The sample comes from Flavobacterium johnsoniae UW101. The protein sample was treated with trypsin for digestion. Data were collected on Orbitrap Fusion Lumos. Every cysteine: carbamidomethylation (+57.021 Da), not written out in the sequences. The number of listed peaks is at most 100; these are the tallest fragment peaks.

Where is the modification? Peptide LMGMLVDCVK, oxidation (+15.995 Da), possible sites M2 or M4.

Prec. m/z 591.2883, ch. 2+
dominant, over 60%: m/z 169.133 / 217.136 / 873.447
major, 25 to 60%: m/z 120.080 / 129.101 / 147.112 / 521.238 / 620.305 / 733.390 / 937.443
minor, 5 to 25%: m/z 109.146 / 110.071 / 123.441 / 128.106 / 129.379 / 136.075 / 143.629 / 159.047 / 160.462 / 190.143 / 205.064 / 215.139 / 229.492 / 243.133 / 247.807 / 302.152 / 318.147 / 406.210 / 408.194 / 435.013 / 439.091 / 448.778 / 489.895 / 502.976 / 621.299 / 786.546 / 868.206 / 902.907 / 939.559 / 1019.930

The answer is M4, corresponding to LMGM[+15.9949]LVDCVK. The fragment evidence, b3 at 302.152 and y8 at 937.443, agrees with M4 but not with M2.

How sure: high, 99%
Fragment matches: y1-18 at 129.101 | y1 at 147.112 | a2 at 217.136 | b3 at 302.152 | internal GM[+15.9949]L at 318.147 | y3 at 406.210 | y4 at 521.238 | y5 at 620.305 | y6 at 733.390 | y8-64 at 873.447 | y8 at 937.443